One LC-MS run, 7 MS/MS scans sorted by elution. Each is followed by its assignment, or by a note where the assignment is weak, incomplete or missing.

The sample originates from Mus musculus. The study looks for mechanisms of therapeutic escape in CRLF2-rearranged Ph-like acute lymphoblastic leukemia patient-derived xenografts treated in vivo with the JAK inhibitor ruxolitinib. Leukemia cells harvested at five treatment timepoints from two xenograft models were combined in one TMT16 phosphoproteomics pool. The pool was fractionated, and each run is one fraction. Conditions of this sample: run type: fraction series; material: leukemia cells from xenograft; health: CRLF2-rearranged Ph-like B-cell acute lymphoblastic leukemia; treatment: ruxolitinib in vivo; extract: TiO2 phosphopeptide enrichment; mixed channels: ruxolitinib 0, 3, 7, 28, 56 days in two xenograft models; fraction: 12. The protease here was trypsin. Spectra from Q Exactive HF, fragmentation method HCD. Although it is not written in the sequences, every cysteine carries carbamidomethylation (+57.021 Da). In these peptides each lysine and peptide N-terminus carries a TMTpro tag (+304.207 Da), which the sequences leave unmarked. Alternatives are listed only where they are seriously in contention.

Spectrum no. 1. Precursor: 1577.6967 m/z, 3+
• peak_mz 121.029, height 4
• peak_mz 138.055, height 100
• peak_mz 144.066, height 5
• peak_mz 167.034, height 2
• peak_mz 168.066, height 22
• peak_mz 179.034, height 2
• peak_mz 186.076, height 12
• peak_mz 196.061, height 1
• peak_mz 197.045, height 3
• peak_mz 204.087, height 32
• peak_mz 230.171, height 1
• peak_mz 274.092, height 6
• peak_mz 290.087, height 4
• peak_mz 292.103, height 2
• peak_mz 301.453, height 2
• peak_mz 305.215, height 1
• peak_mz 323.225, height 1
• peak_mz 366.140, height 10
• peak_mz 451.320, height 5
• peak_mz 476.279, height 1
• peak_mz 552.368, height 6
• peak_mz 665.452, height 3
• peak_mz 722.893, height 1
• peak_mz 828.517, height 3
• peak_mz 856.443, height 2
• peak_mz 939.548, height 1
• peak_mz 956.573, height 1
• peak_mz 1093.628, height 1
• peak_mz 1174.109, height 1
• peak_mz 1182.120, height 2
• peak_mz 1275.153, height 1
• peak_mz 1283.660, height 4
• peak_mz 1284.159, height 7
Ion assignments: y1 +K 451.32, y2 +T 552.37, y3 +I 665.45, y4 +Y 828.52, y5 +Q 956.57, y6 +H 1093.63, b2 +GN 476.28, y5-NH3 939.55, oxonium HexNAc fragment 138.06, oxonium HexNAc fragment 144.07, oxonium HexNAc-2H2O 168.07, oxonium HexNAc-H2O 186.08, oxonium HexNAc 204.09, oxonium NeuAc-H2O 274.09, oxonium NeuAc 292.10, oxonium HexHexNAc 366.14, Y0(2+) 1182.12, Y1(2+) 1283.66, cleaved tag 305.22, Y1(2+) M+1 1284.16
ID: GN(HexNAc4Hex6NeuAc2)ITEYQCHQYITK selected as M+1
How sure: 0.90
From protein: Golgi apparatus protein 1 (Glg1, Q61543)

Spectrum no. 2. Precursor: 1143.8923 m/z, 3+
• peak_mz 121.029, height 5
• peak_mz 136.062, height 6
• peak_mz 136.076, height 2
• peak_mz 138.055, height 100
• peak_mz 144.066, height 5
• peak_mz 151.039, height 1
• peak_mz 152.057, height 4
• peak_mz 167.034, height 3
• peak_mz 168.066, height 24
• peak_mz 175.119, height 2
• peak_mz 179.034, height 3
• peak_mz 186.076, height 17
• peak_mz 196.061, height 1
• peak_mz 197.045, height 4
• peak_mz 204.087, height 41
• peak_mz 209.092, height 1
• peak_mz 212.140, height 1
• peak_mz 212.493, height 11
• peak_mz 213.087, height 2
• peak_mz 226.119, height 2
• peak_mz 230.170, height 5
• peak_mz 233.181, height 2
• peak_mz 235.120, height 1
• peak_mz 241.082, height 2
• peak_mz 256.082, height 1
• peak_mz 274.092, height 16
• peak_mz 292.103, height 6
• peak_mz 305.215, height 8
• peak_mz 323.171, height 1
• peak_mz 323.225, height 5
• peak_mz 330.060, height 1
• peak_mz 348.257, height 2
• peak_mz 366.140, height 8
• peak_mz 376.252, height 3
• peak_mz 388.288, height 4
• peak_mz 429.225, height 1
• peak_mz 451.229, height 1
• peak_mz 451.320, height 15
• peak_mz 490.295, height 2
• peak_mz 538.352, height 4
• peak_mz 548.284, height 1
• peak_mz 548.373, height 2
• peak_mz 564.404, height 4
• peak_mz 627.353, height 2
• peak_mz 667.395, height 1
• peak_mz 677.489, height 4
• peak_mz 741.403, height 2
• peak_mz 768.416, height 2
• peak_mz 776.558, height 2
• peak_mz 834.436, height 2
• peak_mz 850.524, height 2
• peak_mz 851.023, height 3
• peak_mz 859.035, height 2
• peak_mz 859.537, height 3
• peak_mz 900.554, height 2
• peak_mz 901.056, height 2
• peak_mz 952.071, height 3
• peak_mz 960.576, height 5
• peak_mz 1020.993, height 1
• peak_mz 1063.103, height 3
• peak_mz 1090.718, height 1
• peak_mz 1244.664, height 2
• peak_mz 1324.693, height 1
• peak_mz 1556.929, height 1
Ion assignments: y1 +K 451.32, y2 +L 564.40, y3 +L 677.49, y4 +V 776.56, y8 1090.72, b1 +A 376.25, b2 +N 490.30, b3 +H 627.35, a1 348.26, oxonium HexNAc fragment 138.06, oxonium HexNAc fragment 144.07, oxonium HexNAc-2H2O 168.07, oxonium HexNAc-H2O 186.08, oxonium HexNAc 204.09, oxonium NeuAc-H2O 274.09, oxonium NeuAc 292.10, oxonium HexHexNAc 366.14, Y0(2+) 859.04, Y1(2+) 960.58, cleaved tag 305.22, Y0(2+) M+1 859.54
ID: AN(HexNAc3Hex5NeuAc1)HSGAVVLLK selected as M+2
How sure: 0.90
From protein: Integrin alpha-6 (Itga6, Q61739)

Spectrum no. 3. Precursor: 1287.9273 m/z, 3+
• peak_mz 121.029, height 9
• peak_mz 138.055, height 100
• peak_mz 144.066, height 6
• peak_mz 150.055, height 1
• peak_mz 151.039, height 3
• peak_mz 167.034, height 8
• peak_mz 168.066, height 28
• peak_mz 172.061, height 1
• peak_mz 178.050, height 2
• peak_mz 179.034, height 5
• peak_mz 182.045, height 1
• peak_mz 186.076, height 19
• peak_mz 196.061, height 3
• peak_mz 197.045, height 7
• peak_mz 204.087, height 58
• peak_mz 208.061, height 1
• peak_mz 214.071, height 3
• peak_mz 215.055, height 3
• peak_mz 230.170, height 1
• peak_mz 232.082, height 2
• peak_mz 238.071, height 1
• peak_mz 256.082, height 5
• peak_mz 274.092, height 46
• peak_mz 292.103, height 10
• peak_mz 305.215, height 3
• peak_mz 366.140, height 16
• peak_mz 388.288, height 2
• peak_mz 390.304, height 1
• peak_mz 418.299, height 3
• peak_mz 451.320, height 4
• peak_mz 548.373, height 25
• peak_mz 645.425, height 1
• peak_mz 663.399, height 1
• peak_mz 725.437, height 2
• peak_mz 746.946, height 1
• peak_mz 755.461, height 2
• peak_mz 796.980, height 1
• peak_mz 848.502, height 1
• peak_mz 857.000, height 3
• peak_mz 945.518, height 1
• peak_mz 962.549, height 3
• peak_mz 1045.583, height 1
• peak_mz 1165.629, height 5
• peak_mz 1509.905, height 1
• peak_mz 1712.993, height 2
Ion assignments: y1 +K 451.32, y2 +P 548.37, y3 +D 663.40, b1 +L 418.30, b3 +NL 645.43, b6 +TTD 962.55, b6-NH3 945.52, a1 390.30, oxonium HexNAc fragment 138.06, oxonium HexNAc fragment 144.07, oxonium HexNAc-2H2O 168.07, oxonium HexNAc-H2O 186.08, oxonium HexNAc 204.09, oxonium NeuAc-H2O 274.09, oxonium NeuAc 292.10, oxonium HexHexNAc 366.14, Y0(2+) 755.46, Y1(2+) 857.00, Y0 1509.91, Y1 1712.99, cleaved tag 305.22
ID: LNLTTDPK plus an N-glycan near 2352 Da; its composition is open
How sure: 0.90

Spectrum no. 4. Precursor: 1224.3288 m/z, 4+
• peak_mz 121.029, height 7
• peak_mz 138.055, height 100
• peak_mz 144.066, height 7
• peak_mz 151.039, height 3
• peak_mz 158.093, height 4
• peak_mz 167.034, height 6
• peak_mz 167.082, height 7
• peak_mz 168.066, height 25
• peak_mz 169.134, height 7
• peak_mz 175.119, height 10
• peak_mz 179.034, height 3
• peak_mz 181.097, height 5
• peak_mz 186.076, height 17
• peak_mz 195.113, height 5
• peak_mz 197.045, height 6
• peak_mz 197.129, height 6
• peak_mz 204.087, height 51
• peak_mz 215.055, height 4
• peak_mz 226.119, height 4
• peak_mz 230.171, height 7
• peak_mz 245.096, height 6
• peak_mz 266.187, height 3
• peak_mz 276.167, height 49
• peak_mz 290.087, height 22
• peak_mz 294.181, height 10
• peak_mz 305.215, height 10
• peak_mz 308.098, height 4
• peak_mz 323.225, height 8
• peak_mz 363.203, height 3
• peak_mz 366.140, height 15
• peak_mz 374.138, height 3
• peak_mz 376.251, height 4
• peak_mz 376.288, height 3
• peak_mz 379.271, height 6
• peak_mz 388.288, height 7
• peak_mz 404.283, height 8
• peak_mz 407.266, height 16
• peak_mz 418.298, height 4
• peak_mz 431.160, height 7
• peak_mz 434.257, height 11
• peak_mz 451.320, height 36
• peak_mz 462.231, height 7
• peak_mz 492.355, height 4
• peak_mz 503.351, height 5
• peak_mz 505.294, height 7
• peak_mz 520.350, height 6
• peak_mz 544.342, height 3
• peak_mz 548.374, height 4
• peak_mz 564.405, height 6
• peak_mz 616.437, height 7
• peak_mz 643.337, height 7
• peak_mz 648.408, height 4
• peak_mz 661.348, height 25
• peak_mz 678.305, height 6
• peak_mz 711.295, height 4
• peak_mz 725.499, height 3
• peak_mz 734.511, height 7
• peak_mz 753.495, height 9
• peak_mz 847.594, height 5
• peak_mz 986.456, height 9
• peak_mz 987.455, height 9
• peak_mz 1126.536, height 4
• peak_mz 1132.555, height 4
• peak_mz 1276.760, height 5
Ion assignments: -
ID: no confident match

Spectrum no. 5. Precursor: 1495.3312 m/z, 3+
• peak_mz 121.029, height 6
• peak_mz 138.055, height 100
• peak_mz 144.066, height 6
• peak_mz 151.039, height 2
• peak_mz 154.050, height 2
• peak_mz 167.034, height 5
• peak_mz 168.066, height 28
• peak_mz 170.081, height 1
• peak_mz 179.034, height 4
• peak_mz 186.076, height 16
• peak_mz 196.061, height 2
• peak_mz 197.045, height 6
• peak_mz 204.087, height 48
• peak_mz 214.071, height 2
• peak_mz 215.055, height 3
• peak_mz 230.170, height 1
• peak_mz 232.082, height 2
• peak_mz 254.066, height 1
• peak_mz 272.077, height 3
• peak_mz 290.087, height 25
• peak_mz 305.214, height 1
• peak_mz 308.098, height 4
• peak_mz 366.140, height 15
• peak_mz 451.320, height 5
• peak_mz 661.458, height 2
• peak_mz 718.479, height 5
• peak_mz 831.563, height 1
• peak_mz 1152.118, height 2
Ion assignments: -
ID: unidentified

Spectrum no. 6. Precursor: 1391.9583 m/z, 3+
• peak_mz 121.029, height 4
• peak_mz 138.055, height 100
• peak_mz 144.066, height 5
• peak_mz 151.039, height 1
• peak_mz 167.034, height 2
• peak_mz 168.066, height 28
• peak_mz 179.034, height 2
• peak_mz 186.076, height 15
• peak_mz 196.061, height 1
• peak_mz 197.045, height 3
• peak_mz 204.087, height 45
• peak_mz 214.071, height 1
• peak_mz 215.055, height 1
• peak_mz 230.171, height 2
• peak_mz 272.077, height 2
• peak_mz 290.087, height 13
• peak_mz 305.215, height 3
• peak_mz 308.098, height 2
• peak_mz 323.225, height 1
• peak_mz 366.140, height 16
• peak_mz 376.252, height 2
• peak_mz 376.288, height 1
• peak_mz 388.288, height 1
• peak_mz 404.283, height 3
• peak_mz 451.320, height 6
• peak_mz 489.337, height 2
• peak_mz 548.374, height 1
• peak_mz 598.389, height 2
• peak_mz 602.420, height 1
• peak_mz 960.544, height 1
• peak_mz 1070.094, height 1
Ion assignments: -
ID: none found

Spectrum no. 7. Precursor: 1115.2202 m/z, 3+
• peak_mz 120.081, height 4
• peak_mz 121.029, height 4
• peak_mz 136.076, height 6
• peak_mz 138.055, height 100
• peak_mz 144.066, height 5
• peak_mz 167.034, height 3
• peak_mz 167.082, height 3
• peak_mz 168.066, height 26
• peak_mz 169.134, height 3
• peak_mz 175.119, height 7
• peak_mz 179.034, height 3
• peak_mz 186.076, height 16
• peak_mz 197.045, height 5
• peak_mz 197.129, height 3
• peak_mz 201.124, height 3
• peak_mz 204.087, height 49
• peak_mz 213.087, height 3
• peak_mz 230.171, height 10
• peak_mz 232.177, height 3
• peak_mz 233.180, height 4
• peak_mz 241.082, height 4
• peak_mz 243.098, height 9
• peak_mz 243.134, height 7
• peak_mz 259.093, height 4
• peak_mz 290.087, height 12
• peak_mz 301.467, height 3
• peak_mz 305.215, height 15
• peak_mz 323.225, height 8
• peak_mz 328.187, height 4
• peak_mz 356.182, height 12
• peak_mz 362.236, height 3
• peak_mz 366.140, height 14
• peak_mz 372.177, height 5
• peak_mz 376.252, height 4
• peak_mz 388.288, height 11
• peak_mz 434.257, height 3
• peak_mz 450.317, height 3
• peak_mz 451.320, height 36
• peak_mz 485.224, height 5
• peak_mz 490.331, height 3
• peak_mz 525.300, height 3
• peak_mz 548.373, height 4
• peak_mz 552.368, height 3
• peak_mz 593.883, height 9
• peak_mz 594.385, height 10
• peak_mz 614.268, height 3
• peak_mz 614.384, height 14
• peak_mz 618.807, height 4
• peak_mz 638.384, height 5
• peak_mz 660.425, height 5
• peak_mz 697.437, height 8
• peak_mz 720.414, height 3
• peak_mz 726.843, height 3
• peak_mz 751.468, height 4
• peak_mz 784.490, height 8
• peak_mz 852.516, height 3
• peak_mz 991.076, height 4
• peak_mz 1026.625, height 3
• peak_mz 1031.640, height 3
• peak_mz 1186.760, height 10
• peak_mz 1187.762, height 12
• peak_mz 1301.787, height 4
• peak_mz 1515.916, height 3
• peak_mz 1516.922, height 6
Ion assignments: -
ID: none found